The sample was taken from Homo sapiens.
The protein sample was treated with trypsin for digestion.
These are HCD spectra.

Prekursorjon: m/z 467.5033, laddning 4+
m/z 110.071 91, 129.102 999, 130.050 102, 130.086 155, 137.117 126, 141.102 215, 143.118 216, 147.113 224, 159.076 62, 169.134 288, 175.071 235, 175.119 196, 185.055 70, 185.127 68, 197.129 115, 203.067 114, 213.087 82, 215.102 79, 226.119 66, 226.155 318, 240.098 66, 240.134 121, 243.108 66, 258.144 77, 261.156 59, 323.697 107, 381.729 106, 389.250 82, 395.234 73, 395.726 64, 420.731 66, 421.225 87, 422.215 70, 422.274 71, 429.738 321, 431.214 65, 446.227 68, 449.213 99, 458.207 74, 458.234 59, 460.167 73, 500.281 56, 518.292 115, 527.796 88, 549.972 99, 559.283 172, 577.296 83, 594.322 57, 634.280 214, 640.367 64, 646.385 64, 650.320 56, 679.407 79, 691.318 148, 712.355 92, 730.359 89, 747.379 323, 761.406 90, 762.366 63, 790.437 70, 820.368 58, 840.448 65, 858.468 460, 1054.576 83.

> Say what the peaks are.
129.102 -> y1-18; 858.468 -> y7; 429.738 -> y7^2+; 175.071 -> a2; 147.113 -> y1; 130.086 -> y1-17; 518.292 -> y4; 203.067 -> b2; 323.697 -> y5^2+; 712.355 -> PDKENK internal; 761.406 -> y6; 527.796 -> y9^2+; 421.225 -> y7-17^2+; 1054.576 -> y9; 389.250 -> y3; 460.167 -> b4; 422.274 -> PKPV internal; 185.055 -> b2-18; 420.731 -> y7-18^2+; 840.448 -> y7-18; 640.367 -> y11^2+; 646.385 -> y5; 500.281 -> y4-18

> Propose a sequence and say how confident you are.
{"DSQEKPKPVPDKENKK": "99%"}

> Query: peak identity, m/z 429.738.
The identity of the m/z 429.738 peak is y7^2+: the last 7 residues (PDKENKK), charge 2+.

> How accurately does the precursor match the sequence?
Error in ppm: -0.3 (calculated m/z 467.5034).

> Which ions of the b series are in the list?
b2 and b4.